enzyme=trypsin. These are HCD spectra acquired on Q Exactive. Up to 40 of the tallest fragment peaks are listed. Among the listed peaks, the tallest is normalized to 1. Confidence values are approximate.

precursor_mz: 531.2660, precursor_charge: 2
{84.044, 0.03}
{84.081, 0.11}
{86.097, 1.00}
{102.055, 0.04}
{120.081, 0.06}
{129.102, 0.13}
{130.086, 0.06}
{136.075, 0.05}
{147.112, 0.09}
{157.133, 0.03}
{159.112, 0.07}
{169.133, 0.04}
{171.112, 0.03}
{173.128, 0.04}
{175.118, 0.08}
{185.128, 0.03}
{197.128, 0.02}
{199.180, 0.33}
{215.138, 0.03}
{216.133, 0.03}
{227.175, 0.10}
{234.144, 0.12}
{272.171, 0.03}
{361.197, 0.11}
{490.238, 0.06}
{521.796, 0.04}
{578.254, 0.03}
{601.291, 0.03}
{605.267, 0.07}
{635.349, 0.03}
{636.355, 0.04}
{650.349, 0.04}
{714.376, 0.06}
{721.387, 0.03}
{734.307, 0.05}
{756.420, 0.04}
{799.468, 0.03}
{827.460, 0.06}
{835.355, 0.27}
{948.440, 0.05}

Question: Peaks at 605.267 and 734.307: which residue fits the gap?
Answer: Delta = 129.040; match: glutamate (E) (residue mass 129.043).

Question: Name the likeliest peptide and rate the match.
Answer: ILTEDEWR
Probability: 99%

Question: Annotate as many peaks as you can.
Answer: 175.118 is y1 | 361.197 is y2 | 490.238 is y3 | 605.267 is y4 | 734.307 is y5 | 835.355 is y6 | 948.440 is y7 | 227.175 is b2 | 199.180 is a2 | 197.128 is internal LT-H2O | 215.138 is internal LT | 84.044 is imm(E-H2O) | 86.097 is imm(L/I) | 102.055 is imm(E)

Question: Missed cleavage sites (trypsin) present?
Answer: None present.

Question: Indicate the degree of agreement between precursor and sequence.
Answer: Compared with the calculated m/z (531.2667), the error amounts to -1.4 ppm.

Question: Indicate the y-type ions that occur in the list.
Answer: y1, y2, y3, y4, y5, y6 and y7.

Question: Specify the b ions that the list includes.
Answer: b2.